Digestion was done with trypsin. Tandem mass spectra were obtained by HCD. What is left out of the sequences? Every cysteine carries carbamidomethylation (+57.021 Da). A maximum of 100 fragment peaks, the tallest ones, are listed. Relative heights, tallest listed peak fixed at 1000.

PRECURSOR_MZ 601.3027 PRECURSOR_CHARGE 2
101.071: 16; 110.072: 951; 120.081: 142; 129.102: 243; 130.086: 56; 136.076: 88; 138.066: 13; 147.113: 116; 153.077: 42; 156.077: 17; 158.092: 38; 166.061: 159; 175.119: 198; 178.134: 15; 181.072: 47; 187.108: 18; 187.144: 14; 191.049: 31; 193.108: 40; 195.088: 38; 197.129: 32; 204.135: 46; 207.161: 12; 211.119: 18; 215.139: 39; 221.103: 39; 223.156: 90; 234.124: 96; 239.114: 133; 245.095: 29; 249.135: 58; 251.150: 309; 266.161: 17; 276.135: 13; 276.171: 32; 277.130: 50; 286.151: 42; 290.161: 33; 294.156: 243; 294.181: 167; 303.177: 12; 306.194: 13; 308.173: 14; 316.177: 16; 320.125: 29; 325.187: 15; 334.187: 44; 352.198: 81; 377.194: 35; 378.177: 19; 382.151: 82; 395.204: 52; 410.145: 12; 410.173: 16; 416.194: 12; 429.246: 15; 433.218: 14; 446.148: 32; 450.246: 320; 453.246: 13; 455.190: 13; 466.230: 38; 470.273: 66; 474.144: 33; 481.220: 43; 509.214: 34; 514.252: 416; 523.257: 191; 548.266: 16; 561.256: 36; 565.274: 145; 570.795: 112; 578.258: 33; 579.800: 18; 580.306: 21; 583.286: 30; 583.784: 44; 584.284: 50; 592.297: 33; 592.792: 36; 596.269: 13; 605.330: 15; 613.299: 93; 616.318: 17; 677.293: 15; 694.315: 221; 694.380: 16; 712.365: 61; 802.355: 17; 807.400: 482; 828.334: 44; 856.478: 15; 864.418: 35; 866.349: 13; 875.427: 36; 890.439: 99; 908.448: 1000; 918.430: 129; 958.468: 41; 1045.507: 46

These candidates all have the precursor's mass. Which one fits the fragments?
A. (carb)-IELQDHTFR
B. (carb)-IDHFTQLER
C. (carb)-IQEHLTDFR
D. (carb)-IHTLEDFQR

(D)
Matched b and y ions by option: 4 for A, 4 for B, 5 for C and 12 for D.

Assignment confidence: highly likely, 85%
What each peak is: y1 at 175.119 | y2 at 303.177 | y3 at 450.246 | y4 at 565.274 | y5 at 694.315 | y6 at 807.400 | y7 at 908.448 | y8 at 1045.507 | y8^2+ at 523.257 | b2 at 294.156 | b3 at 395.204 | b8^2+ at 514.252 | y1-NH3 at 158.092 | y2-NH3 at 286.151 | y3-NH3 at 433.218 | y5-NH3 at 677.293 | y7-H2O at 890.439 | b3-H2O at 377.194 | a1 at 129.102 | a2 at 266.161 | precursor-H2O^2+ at 592.297 | precursor-NH3^2+ at 592.792 | int(TL-CO) at 187.144 | int(TL-H2O) at 197.129 | int(HT-CO) at 211.119 | int(TL) at 215.139 | int(HT-H2O) at 221.103 | int(HT) at 239.114 | int(FQ) at 276.135 | int(HTL-H2O) at 334.187 | int(HTL) at 352.198 | immonium Q at 101.071 | immonium H at 110.072 | immonium F at 120.081